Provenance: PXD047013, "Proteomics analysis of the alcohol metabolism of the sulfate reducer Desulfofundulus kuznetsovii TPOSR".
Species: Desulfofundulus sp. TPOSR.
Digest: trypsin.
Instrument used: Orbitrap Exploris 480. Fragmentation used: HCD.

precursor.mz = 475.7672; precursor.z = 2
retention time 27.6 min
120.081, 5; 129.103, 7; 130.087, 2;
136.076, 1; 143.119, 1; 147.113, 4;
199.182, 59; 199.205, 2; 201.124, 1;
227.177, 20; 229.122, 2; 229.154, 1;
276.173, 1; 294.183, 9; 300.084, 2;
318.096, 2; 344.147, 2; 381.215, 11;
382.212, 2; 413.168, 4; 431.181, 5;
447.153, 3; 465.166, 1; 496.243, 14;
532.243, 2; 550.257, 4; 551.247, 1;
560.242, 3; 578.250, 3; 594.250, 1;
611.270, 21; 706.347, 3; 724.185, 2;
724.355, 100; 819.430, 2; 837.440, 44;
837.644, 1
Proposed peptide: ILLDDSFK
Reliability: confident, 99%
Next best: nothing close
PTMs: none
Elemental formula: C44H71N9O14
Monoisotopic mass: 949.5120 Da
Bonds covered: 7 of 7
Source protein: NADH-quinone oxidoreductase subunit C (SAMN02745219_02981, A0A1M6KVJ9)
Position in protein: 130-137
Neutral mass: 949.520 Da
Peak identities: 120.081: imm F | 129.103: y1-H2O | 130.087: y1-NH3 | 147.113: y1 | 199.182: a2 | 201.124: internal-LD-CO | 227.177: b2 | 229.122: internal-LD | 276.173: y2-H2O | 294.183: y2 | 300.084: internal-DDS-H2O | 318.096: internal-DDS | 344.147: internal-LDD | 381.215: y3 | 431.181: internal-LDDS | 465.166: internal-DDSF | 496.243: y4 | 611.270: y5 | 706.347: y6-H2O | 724.355: y6 | 819.430: y7-H2O | 837.440: y7